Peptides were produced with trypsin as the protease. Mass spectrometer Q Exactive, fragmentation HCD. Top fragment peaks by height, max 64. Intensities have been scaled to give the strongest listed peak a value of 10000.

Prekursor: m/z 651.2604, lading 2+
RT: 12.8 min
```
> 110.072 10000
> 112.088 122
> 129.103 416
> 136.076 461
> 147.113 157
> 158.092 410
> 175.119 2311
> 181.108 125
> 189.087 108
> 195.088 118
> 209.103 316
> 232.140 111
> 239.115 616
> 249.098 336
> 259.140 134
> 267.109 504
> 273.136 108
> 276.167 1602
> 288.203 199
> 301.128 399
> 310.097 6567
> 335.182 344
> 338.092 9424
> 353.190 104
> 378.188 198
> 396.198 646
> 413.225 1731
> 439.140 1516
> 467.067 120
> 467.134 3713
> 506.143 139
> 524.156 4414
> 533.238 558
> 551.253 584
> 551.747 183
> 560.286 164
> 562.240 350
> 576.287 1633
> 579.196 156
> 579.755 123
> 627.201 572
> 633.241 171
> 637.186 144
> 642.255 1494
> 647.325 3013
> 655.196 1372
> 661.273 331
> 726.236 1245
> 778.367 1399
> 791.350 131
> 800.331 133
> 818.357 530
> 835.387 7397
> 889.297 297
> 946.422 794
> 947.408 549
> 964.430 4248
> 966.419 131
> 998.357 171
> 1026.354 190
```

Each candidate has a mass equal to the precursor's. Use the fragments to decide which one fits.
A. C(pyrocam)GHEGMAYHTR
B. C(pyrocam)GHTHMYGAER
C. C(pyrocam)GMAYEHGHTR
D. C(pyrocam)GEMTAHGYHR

A (C(pyrocam)GHEGMAYHTR).

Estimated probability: 0.90
Peaks accounted for: 175.119 = y(1) | 276.167 = y(2) | 413.225 = y(3) | 576.287 = y(4) | 647.325 = y(5) | 778.367 = y(6) | 835.387 = y(7) | 964.430 = y(8) | 551.253 = y(9)++ | 579.755 = y(10)++ | 338.092 = b(3) | 467.134 = b(4) | 524.156 = b(5) | 655.196 = b(6) | 726.236 = b(7) | 889.297 = b(8) | 1026.354 = b(9) | 158.092 = y(1)-NH3 | 259.140 = y(2)-NH3 | 396.198 = y(3)-NH3 | 818.357 = y(7)-NH3 | 946.422 = y(8)-H2O | 947.408 = y(8)-NH3 | 506.143 = b(5)-H2O | 637.186 = b(6)-H2O | 310.097 = a(3) | 439.140 = a(4) | 627.201 = a(6) | 998.357 = a(9) | 642.255 = precursor-H2O++ | 195.088 = int(GH) | 239.115 = int(HT) | 249.098 = int(HE-H2O) | 267.109 = int(HE) | 273.136 = int(YH-CO) | 301.128 = int(YH) | 110.072 = imm(H) | 112.088 = imm(R-NH3) | 136.076 = imm(Y)